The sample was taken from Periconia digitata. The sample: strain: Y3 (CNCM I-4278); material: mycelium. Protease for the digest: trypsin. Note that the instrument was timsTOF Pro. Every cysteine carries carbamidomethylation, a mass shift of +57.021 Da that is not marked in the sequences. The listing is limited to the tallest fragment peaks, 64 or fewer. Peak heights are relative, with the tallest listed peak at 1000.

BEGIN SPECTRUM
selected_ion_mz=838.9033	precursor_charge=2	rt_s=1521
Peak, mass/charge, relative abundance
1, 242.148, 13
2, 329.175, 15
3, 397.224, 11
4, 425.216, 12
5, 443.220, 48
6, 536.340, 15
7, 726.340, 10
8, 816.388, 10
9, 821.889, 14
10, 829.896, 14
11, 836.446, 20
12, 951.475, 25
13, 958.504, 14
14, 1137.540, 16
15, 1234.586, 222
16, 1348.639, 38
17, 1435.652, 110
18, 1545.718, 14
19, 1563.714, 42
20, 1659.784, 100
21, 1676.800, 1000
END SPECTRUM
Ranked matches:
  LQSNPGEDNADYLLK - 0.99
Modified residues: none; Chemical formula: C72H113N19O27; Calculated monoisotopic mass: 1675.8053 Da; Precursor error: -7.9 ppm; Share of listed intensity explained: 92%; Bond coverage: 8 of 14; Protein's organism: Periconia digitata; Residues whose order the peaks leave open: G6-E7, N9-D11, Y12-K15
What each peak is:
precursor	1676.800
y11	1234.586
y13	1435.652
b4	443.220
y14	1563.714
y12	1348.639
y8	951.475
y7	836.446
y10	1137.540
y4	536.340
b3	329.175
precursor-H2O++	829.896
y14-H2O	1545.718
b2	242.148
b4-H2O	425.216
b7	726.340